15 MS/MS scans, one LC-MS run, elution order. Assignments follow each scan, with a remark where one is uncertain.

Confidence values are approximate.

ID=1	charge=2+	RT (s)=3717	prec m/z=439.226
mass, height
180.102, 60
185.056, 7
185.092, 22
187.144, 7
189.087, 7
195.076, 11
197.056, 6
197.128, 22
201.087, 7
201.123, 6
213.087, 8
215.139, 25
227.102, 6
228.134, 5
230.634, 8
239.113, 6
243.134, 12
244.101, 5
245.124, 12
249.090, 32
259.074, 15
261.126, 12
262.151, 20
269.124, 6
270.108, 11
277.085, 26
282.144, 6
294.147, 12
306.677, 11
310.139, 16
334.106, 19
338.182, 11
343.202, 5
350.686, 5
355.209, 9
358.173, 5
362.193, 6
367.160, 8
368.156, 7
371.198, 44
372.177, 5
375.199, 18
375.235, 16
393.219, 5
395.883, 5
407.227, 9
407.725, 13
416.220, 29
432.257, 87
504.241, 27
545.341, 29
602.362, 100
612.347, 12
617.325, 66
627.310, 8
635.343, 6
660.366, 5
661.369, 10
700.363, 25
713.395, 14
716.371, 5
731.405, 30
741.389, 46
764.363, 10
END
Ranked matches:
1) LM(ox)LEAER (90%)
Annotated peaks: {"197.13": "b2-CH4SO", "261.13": "b2", "358.17": "y3-NH3", "375.20": "y3", "407.23": "parent-CH4SO²⁺", "504.24": "y4", "617.33": "y5", "700.36": "y6-CH4SO", "764.36": "y6"}
Probably co-isolated: M(ox)EGLGISR/2 at m/z 439.72, with y2 262.15, b2 277.09, b3 334.11, y3 375.24, y4 432.26, y5 545.34, y6 602.36, y7 731.41

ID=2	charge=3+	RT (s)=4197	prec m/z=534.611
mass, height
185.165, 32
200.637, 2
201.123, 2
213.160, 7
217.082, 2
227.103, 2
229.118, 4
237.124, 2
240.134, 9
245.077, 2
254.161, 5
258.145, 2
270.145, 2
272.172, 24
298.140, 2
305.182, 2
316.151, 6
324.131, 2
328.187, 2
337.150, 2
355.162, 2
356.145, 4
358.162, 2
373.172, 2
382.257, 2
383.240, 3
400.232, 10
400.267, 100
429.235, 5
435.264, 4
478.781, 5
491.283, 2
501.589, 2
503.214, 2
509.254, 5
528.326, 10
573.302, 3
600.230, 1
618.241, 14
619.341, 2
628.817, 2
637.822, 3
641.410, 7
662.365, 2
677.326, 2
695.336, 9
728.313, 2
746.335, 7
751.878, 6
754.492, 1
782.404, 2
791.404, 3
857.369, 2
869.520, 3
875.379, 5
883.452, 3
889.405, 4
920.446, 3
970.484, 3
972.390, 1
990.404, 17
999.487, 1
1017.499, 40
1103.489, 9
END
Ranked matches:
1) VLDEKPEEFDPRK (99%)
Annotated peaks: {"185.17": "a2", "200.64": "y3²⁺", "201.12": "internal-LD-CO", "213.16": "b2", "217.08": "internal-DE-CO", "227.10": "internal-PE", "229.12": "internal-LD", "240.13": "internal-EK-H2O", "245.08": "internal-DE", "254.16": "internal-PR", "258.15": "internal-EK", "328.19": "b3", "355.16": "internal-DEK-H2O", "356.15": "internal-PEE", "358.16": "internal-LDE", "373.17": "internal-DEK", "382.26": "y3-H2O", "383.24": "y3-NH3", "400.27": "y3", "501.59": "y12³⁺", "503.21": "internal-PEEF", "509.25": "y8²⁺", "573.30": "y9²⁺", "618.24": "internal-PEEFD", "628.82": "y10-H2O²⁺", "637.82": "y10²⁺", "662.37": "y5", "695.34": "y11²⁺", "751.88": "y12²⁺", "791.40": "y6", "920.45": "y7", "999.49": "y8-H2O", "1017.50": "y8"}

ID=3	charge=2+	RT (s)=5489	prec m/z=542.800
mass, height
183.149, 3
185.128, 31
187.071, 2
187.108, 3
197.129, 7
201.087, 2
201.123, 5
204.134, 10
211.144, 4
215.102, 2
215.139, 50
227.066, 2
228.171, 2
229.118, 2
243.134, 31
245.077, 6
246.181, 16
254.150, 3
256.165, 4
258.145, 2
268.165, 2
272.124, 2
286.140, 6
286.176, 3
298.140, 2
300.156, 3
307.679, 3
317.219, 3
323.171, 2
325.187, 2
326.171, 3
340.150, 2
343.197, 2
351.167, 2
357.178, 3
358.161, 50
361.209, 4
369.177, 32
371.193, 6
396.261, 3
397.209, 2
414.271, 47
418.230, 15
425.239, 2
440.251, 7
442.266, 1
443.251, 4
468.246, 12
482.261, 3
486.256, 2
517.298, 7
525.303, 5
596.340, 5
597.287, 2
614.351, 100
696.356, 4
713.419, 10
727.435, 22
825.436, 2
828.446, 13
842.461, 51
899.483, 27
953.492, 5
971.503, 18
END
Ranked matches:
1) LEDLPVGDVK (99%)
Annotated peaks: {"183.15": "internal-LP-CO", "187.11": "internal-DV-CO", "197.13": "internal-PV", "201.12": "internal-DL-CO", "211.14": "internal-LP", "215.10": "internal-DV", "215.14": "a2", "227.07": "internal-ED-H2O", "228.17": "y2-H2O", "229.12": "internal-DL", "243.13": "b2", "245.08": "internal-ED", "246.18": "y2", "254.15": "internal-PVG", "272.12": "internal-VGD", "307.68": "y6²⁺", "326.17": "internal-DLP", "340.15": "b3-H2O", "343.20": "y3-H2O", "358.16": "b3", "361.21": "y3", "369.18": "internal-PVGD", "418.23": "y4", "425.24": "internal-DLPV", "468.25": "internal-PVGDV", "486.26": "y9²⁺", "517.30": "y5", "596.34": "y6-H2O", "614.35": "y6", "727.44": "y7", "825.44": "y8-NH3", "842.46": "y8", "953.49": "y9-H2O", "971.50": "y9"}
Probably co-isolated: ALADVAEPLGK/2 at m/z 542.31, with b2 185.13, y2 204.13, b3 256.17, y3 317.22, b4 371.19, y4 414.27, y7 713.42, y8 828.45, y9 899.48

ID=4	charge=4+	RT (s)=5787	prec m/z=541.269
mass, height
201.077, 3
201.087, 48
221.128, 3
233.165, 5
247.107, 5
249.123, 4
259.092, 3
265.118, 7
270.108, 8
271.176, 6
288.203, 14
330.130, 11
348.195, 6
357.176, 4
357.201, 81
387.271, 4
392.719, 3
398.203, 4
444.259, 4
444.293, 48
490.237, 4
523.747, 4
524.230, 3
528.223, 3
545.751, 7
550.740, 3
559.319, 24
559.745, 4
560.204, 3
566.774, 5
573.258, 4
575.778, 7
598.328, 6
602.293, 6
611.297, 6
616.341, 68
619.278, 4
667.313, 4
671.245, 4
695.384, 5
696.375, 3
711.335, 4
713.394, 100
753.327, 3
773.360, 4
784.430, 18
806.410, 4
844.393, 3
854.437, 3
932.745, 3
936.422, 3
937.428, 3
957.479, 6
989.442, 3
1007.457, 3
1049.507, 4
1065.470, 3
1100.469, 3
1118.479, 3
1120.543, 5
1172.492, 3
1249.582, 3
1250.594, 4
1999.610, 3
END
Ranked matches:
1) AEEYGSHDKTFIAPGDGVIR (99%)
Annotated peaks: {"201.09": "b2", "221.13": "internal-TF-CO", "249.12": "internal-TF", "259.09": "internal-EE", "270.11": "internal-PGD", "271.18": "y2-NH3", "288.20": "y2", "330.13": "b3", "348.20": "y7-H2O²⁺", "357.20": "y7²⁺", "387.27": "y3", "392.72": "y8²⁺", "444.29": "y4", "550.74": "b10-H2O²⁺", "559.32": "y5", "559.75": "b10²⁺", "598.33": "y6-H2O", "616.34": "y6", "695.38": "y7-H2O", "713.39": "y7", "784.43": "y8", "1100.47": "b10-H2O", "1118.48": "b10"}

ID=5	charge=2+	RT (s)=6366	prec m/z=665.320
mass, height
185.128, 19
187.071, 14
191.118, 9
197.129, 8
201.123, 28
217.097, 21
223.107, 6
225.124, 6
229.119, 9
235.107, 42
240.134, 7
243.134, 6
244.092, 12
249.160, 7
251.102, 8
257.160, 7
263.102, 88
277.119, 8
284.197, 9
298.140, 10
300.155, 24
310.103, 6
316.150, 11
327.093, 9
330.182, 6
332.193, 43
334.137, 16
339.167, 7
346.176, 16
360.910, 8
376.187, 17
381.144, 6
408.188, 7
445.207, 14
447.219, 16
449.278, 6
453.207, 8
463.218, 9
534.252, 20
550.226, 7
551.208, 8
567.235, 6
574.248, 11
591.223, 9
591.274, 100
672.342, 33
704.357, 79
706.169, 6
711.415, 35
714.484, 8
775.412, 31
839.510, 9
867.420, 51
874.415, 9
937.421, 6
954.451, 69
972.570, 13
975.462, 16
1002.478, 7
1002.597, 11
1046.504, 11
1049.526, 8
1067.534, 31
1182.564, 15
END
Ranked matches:
1) FDLSYIGSDGQK (99%)
Annotated peaks: {"201.12": "internal-LS", "223.11": "internal-SY-CO", "229.12": "internal-DL", "235.11": "a2", "251.10": "internal-SY", "257.16": "y2-H2O", "263.10": "b2", "298.14": "internal-DLS-H2O", "316.15": "internal-DLS", "332.19": "y3", "376.19": "b3", "445.21": "b4-H2O", "447.22": "y4", "463.22": "b4", "534.25": "y5", "574.25": "y6-NH3", "591.27": "y6", "704.36": "y7", "867.42": "y8", "937.42": "y9-NH3", "954.45": "y9", "1049.53": "y10-H2O", "1067.53": "y10", "1182.56": "y11"}

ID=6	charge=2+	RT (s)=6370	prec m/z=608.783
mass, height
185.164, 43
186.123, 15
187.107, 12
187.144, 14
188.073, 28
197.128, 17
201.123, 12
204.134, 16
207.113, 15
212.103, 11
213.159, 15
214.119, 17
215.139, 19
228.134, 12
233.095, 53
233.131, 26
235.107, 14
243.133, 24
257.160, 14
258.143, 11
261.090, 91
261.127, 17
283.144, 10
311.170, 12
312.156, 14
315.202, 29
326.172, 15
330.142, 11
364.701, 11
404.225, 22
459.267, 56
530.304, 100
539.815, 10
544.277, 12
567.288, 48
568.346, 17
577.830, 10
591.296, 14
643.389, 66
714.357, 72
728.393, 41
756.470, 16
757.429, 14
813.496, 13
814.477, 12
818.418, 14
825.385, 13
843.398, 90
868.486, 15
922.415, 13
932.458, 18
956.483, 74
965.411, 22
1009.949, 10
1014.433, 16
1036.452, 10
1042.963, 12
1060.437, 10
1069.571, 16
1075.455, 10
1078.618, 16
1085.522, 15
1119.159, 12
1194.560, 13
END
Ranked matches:
1) MEIEFYGATR (90%)
Annotated peaks: {"233.10": "a2", "261.09": "b2", "404.23": "y4", "567.29": "y5", "714.36": "y6", "825.39": "y7-H2O", "843.40": "y7", "956.48": "y8", "1085.52": "y9"}
Probably co-isolated: VLM(ox)KPATPGTGLIAGGAVR/3 at m/z 609.02, with b2 213.16, y5 459.27, y6 530.30, y7 643.39, y8 756.47, b7 757.43, y9 813.50, b11 1069.57

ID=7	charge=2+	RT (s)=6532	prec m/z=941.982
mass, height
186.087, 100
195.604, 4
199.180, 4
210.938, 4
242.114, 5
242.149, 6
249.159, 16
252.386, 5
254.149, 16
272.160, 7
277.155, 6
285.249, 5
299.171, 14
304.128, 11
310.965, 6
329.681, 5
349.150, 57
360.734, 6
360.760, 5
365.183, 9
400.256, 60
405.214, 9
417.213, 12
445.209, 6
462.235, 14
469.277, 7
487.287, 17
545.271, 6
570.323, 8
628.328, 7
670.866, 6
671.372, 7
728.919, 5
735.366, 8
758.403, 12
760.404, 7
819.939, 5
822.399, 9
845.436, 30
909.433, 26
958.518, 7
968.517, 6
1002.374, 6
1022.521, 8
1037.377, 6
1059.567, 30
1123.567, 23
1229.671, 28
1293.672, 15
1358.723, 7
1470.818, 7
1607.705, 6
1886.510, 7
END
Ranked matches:
1) GQYLQGITISSTM(ox)SPGVK (99%)
Annotated peaks: {"186.09": "b2", "242.11": "internal-SPG", "242.15": "internal-LQ", "249.16": "internal-YL-CO", "254.15": "internal-PGV", "272.16": "internal-GIT", "277.16": "internal-YL", "299.17": "internal-LQG", "349.15": "b3", "400.26": "y4", "405.21": "internal-QYL", "445.21": "b4-NH3", "462.24": "b4", "469.28": "y5-H2O", "487.29": "y5", "570.32": "y6-CH4SO", "671.37": "y7-CH4SO", "735.37": "y7", "758.40": "y8-CH4SO", "760.40": "b7", "822.40": "y8", "845.44": "y9-CH4SO", "909.43": "y9", "958.52": "y10-CH4SO", "1022.52": "y10", "1059.57": "y11-CH4SO", "1123.57": "y11", "1229.67": "y13-CH4SO", "1293.67": "y13", "1470.82": "y15-CH4SO"}

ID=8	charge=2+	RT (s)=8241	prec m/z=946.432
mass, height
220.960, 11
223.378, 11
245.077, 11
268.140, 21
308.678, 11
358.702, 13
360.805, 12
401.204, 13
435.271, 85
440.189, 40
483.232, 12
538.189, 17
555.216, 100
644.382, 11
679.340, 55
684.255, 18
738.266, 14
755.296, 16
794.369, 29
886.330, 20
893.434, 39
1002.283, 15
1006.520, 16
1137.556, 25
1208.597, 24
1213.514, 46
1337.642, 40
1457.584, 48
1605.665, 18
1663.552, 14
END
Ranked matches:
1) (pyro)-QRGDDEAMIVDEDFLR (99%)
Annotated peaks: {"245.08": "internal-DE", "268.14": "b2", "435.27": "y3", "440.19": "b4", "538.19": "b5-NH3", "555.22": "b5", "679.34": "y5", "684.26": "b6", "738.27": "b7-NH3", "755.30": "b7", "794.37": "y6", "886.33": "b8", "893.43": "y7", "1006.52": "y8", "1137.56": "y9", "1208.60": "y10", "1213.51": "b11", "1337.64": "y11", "1457.58": "b13"}

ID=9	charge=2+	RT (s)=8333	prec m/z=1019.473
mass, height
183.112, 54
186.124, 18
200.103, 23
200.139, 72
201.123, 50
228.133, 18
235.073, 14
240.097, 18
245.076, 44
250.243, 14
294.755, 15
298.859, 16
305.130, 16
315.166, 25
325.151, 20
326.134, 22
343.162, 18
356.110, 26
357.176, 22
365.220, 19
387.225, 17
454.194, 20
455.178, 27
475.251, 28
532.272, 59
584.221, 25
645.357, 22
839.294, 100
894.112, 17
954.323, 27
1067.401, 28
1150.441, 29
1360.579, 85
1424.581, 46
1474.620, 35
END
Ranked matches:
1) QVDEESFAMLENIGKEQA (90%)
Annotated peaks: {"200.10": "y2-H2O", "200.14": "a2", "228.13": "b2", "315.17": "a3", "325.15": "b3-H2O", "326.13": "b3-NH3", "343.16": "b3", "357.18": "internal-LEN", "454.19": "b4-H2O", "455.18": "b4-NH3", "475.25": "y4", "532.27": "y5", "584.22": "b5-NH3", "645.36": "y6"}

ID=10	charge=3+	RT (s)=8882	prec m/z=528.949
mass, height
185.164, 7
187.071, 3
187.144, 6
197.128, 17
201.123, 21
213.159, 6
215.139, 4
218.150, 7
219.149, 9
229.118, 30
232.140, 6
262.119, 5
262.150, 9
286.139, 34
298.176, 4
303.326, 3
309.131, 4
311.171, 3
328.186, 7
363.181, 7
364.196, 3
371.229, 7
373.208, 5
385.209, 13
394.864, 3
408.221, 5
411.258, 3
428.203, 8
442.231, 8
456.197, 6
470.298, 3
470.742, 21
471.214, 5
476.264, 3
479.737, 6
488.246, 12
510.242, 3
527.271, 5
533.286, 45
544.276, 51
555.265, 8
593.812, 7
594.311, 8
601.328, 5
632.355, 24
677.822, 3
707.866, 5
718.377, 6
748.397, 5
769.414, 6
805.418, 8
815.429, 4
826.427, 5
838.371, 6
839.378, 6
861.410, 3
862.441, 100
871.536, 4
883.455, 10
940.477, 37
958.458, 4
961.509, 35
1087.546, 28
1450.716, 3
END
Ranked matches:
1) GIDLVFGGGHVGLMGR (99%)
Annotated peaks: {"185.16": "internal-LV-CO", "201.12": "internal-ID-CO", "213.16": "internal-LV", "229.12": "internal-ID", "232.14": "y2", "262.12": "internal-FGG", "286.14": "b3", "309.13": "internal-GGGH", "328.19": "internal-DLV", "363.18": "y3", "385.21": "y7²⁺", "442.23": "y9²⁺", "470.74": "y10²⁺", "476.26": "y4", "533.29": "y5", "544.28": "y11²⁺", "593.81": "y12²⁺", "594.31": "y12²⁺ M+1", "632.36": "y6", "707.87": "y14²⁺", "769.41": "y7", "826.43": "y8", "883.46": "y9", "940.48": "y10", "1087.55": "y11"}

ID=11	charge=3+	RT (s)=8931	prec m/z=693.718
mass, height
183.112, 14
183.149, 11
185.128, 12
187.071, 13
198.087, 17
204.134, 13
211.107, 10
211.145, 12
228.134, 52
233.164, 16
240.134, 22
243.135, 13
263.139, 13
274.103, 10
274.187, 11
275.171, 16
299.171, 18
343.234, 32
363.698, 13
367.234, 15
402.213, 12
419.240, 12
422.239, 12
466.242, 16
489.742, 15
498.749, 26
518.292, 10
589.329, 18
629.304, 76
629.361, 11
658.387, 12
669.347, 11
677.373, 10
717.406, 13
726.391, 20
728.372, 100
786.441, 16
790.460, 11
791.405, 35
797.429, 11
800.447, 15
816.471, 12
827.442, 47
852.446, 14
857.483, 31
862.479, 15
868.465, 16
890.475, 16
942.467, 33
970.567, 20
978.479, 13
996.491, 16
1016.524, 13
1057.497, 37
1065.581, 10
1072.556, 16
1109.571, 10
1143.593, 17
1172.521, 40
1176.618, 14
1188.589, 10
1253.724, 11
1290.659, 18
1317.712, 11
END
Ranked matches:
1) HFRVEPETILAQQEIIR (90%)
Annotated peaks: {"489.74": "b8-H2O²⁺", "498.75": "b8²⁺", "658.39": "y5", "669.35": "b5", "786.44": "y6", "857.48": "y7", "970.57": "y8", "978.48": "b8-H2O", "996.49": "b8", "1109.57": "b9"}
Probably co-isolated: VGAVHNVIFAGFAAHAITER/3 at m/z 694.05, with b3 228.13, y4 518.29, y5 589.33, b7 677.37, y6 726.39, b8 790.46, y7 797.43, y8 868.47, b11 1065.58, y10 1072.56, y11 1143.59, y12 1290.66

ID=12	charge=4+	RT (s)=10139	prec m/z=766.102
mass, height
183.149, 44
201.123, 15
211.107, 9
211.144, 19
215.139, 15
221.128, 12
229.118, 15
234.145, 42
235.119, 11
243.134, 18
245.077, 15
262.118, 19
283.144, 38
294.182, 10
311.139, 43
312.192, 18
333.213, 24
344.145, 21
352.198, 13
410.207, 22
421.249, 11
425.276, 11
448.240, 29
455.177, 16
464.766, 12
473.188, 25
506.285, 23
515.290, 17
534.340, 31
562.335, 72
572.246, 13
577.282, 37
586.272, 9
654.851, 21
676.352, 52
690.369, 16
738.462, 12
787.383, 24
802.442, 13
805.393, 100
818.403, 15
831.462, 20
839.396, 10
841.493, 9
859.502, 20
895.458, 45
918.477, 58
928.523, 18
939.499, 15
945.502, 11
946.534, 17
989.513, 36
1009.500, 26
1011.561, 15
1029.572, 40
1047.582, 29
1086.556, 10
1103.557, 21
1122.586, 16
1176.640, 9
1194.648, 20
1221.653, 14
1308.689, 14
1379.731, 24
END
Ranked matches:
1) MKLEM(ox)NEDYTLDEEAFFHNVETALR (45%)
2) M(ox)KLEMNEDYTLDEEAFFHNVETALR (15%)
3) other (40%)
Annotated peaks (top candidate): {"802.44": "y7", "839.40": "y14²⁺", "939.50": "y8", "1086.56": "y9"}
Probably co-isolated: FYVLNPIIDYM(ox)K/2 at m/z 766.40, with b2 311.14, b3 410.21, y7 895.46, y8 1009.50, y9 1122.59, y10 1221.65

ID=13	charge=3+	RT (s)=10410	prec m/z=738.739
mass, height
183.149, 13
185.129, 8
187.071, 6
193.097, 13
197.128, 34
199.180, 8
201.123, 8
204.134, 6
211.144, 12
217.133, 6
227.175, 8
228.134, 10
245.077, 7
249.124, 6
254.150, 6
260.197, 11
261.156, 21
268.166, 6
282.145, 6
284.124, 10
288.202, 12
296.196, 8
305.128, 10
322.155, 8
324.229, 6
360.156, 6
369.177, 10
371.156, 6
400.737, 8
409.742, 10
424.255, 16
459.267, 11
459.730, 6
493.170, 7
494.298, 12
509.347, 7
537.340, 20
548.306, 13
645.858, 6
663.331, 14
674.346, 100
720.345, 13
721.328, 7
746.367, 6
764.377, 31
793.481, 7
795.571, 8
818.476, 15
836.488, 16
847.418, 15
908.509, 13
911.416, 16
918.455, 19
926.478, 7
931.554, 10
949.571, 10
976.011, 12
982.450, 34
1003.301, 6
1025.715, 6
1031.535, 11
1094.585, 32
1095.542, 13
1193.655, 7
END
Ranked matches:
1) GIPVVQLPTTLLAM(ox)TDSSIGGK (90%)
Annotated peaks: {"204.13": "y2", "261.16": "y3", "268.17": "b3", "548.31": "y6", "663.33": "y7", "746.37": "y8-H2O", "764.38": "y8", "847.42": "y9-CH4SO", "911.42": "y9", "918.46": "y10-CH4SO", "982.45": "y10", "1031.54": "y11-CH4SO", "1095.54": "y11"}

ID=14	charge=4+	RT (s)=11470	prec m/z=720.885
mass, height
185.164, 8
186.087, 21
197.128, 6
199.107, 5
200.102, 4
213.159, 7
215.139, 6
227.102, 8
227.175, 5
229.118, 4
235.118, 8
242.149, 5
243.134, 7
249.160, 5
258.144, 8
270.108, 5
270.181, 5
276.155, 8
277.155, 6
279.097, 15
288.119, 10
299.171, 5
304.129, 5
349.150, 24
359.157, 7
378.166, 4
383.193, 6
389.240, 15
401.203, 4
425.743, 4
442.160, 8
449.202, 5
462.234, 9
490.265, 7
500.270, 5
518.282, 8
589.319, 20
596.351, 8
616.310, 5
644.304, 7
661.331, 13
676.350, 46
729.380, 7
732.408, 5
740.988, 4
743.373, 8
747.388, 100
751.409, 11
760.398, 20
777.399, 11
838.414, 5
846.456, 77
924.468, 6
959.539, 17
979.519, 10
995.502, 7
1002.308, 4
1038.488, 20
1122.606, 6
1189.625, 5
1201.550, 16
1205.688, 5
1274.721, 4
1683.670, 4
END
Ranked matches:
1) KGHDVTLVEILPHVLSM(ox)AFDSDLSLK (90%)
Annotated peaks: {"425.74": "b8²⁺", "490.27": "b9²⁺", "751.41": "b7", "777.40": "y7", "838.41": "y15²⁺", "924.47": "y8", "979.52": "b9", "995.50": "y9", "1205.69": "b11"}

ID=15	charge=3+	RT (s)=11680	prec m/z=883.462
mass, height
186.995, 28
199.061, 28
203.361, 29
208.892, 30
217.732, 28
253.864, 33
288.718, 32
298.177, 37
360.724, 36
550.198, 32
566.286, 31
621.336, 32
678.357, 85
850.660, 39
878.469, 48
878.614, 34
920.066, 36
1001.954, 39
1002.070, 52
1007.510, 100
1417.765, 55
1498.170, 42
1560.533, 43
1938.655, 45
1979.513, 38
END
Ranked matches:
1) QAAFQYGPTPGLPSLLESLGGFLER (60%)
2) other (40%)
Annotated peaks: {"298.18": "internal-LPS", "621.34": "y5", "678.36": "y6", "878.47": "y8", "1007.51": "y9", "1417.77": "y13"}

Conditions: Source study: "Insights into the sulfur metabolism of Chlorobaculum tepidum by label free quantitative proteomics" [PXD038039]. The sample was obtained from Chlorobaculum tepidum TLS. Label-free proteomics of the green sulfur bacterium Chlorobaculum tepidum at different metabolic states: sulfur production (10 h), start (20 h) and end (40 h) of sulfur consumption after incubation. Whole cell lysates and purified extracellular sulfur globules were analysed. Experimental condition: material: whole cell lysate; time: 20 hours post incubation. Enzyme: trypsin. The method of fragmentation was HCD.